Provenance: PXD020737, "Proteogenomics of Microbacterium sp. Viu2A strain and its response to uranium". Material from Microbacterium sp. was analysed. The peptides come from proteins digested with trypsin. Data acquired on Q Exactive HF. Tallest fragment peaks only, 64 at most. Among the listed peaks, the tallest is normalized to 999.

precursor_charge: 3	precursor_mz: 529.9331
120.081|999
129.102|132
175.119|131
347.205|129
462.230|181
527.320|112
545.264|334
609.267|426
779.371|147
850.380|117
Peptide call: KIGDLFASFM(ox)DTAR (prob. 90%)
PTMs: oxidation on M10
Theoretical neutral mass: 1586.7763 Da
Precursor error: +0.7 ppm
Intensity explained: 78%
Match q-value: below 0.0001
Order not fixed by the main ion series: K1-L5, F6-F9, T12-A13
Labelled peaks:
120.081: immonium F
175.119: y1
347.205: y3
462.230: y4
527.320: b5
609.267: y5
779.371: y7-CH4SO